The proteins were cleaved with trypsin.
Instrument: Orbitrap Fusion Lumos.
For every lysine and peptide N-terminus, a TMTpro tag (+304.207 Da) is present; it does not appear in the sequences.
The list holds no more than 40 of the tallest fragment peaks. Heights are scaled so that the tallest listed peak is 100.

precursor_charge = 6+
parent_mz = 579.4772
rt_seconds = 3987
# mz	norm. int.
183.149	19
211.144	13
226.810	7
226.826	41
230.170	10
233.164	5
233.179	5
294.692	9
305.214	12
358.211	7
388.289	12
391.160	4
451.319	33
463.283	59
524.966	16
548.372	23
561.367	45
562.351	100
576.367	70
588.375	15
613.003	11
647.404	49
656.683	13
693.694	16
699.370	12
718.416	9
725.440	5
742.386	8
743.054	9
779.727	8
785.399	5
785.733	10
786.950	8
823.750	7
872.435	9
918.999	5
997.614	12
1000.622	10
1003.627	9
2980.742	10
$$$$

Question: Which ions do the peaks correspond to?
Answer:
y1 +K: 451.319
y2 +H: 588.375
y2^2: 294.692
y3 +H: 725.440
y6^2 +YDK: 718.416
y7^2 +H: 786.950
y7^3: 524.966
y9^2 +TY: 918.999
y9^3: 613.003
y10^3 +M: 656.683
y11^3 +Q: 699.370
y12^3 +E: 742.386
y13^3 +E: 785.399
y15^3 +FN: 872.435
b2 +TG: 463.283
b3 +I: 576.367
b4 +A: 647.404
a3: 548.372
internal PL-CO: 183.149
internal PL: 211.144
internal PLF: 358.211
internal FNE: 391.160
cleaved tag: 305.214
y13^3+i: 785.733

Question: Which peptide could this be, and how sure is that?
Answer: TGIAPLFNEEQMTYHYDKHHK
Conf.: very strong, 99%